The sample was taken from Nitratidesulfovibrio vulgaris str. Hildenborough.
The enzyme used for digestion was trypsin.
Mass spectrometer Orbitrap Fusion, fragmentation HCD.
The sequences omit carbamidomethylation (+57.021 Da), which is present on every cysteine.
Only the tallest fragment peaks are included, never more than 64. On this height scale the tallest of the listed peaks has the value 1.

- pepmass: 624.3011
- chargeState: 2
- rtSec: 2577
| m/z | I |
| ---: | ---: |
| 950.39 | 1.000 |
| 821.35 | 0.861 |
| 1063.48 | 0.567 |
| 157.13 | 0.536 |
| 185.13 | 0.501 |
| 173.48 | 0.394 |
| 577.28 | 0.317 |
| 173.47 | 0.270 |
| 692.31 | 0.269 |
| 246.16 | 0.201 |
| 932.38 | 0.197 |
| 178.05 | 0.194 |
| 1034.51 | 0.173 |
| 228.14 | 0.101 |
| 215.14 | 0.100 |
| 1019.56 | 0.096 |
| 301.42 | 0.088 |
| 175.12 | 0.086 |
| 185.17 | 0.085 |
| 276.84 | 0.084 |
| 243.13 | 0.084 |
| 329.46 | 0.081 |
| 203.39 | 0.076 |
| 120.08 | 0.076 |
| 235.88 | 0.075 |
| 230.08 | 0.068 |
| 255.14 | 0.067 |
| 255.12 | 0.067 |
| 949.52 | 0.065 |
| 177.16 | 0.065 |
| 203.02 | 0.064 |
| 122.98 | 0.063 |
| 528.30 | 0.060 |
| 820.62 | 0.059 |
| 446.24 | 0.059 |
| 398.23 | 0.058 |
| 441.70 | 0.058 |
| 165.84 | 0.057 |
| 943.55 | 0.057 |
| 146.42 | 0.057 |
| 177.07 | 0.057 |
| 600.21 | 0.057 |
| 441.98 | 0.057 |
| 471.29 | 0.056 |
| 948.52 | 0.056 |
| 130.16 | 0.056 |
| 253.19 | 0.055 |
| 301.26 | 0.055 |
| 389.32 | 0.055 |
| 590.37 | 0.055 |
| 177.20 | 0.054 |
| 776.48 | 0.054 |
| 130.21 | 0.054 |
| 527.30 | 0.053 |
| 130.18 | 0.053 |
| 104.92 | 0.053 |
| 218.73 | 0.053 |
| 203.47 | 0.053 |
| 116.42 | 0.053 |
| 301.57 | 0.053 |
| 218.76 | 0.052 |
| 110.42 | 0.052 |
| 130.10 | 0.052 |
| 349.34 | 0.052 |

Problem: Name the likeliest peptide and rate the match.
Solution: ALIEEDMAEAR
Chance of being right: 0.99

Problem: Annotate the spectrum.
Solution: 157.13: a2, 175.12: y1, 185.13: b2, 215.14: internal IE-28, 243.13: internal IE, 246.16: y2, 446.24: y4, 577.28: y5, 692.31: y6, 821.35: y7, 932.38: y8-18, 950.39: y8, 1063.48: y9

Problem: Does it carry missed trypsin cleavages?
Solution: No, none.

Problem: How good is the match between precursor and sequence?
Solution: The m/z should be 624.3005 in theory, so the error is +1.0 ppm.

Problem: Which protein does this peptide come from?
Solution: DSBA-like thioredoxin domain protein (DVU_0034, Q72G27), residues 210 to 220.

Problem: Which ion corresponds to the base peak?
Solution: The annotation at m/z 950.39 is y8, which stands for the last 8 residues (EEDMAEAR), charge 1+.